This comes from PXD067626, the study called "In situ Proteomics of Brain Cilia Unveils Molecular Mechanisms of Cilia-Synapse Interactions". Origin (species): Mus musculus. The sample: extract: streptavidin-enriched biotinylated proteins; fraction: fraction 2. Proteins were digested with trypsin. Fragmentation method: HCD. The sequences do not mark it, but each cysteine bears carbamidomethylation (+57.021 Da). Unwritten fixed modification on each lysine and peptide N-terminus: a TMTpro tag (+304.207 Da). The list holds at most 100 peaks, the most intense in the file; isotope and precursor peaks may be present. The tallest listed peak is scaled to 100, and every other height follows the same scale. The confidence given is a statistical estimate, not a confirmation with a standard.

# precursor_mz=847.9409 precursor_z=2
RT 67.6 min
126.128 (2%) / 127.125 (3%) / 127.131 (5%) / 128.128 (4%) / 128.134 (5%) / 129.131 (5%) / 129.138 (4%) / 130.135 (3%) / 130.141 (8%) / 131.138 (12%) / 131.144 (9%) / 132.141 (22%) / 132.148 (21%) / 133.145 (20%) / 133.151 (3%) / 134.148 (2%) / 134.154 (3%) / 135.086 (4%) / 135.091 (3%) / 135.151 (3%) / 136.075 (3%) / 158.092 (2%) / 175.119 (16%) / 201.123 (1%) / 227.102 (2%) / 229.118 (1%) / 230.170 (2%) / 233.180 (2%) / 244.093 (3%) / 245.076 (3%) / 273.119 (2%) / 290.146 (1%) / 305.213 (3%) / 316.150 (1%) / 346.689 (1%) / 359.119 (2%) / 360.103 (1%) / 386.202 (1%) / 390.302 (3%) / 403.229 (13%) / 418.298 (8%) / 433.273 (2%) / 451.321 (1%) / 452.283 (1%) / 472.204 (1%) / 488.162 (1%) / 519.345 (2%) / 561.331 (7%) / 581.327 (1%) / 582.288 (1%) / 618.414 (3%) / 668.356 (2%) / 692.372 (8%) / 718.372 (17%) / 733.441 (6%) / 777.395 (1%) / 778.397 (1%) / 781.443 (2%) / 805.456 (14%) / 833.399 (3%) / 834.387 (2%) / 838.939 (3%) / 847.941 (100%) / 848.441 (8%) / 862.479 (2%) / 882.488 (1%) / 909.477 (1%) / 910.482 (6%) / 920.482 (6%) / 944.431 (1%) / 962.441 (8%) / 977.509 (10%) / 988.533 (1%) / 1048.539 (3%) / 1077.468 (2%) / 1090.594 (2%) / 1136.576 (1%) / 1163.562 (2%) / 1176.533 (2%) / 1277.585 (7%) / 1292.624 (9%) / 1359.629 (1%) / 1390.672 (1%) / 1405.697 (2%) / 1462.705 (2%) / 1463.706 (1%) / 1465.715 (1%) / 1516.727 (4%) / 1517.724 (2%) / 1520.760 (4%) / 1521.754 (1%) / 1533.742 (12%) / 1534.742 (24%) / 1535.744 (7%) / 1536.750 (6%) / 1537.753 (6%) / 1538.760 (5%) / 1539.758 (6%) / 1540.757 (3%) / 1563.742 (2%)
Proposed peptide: LTVDEDLSDIDR
Probability: 99%
Modified residues: only the fixed ones
Intensity explained: 66%
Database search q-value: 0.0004
Protein match: Serine/threonine-protein phosphatase 4 regulatory subunit 4 (Ppp4r4, Q8C0Y0)
Precursor neutral mass: 1693.867 Da
Order not fixed by the main ion series: S8-D9
Fragment ions: 847.94: p++ | 132.14: reporter ion | 132.15: reporter ion | 133.15: reporter ion | 718.37: y6+ | 175.12: y1+ | 403.23: y3+ | 131.14: reporter ion | 977.51: b6+ | 131.14: reporter ion | 962.44: y8+ | 130.14: reporter ion | 848.44: p++ iso1 | 418.30: b1+ | 1277.59: y11+ | 733.44: b4+ | 129.13: reporter ion | 127.13: reporter ion | 128.13: reporter ion | 129.14: reporter ion | 1520.76: b11+ | 128.13: reporter ion | 130.14: reporter ion | 135.15: reporter ion | 127.13: reporter ion | 134.15: reporter ion | 833.40: y7+ | 133.15: reporter ion | 390.30: a1+ | 618.41: b3+ | 305.21: cleaved tag | 838.94: p-H2O++ | 134.15: reporter ion | 1077.47: y9+ | 1176.53: y10+ | 862.48: b5+ | 126.13: reporter ion | 519.35: b2+ | 1090.59: b7+ | 273.12: y2-NH3+ | 158.09: y1-NH3+ | 360.10: int(DED) | 290.15: y2+ | 316.15: int(TVD) | 1521.75: b11+ iso1 | 386.20: y3-NH3+ | 944.43: y8-H2O+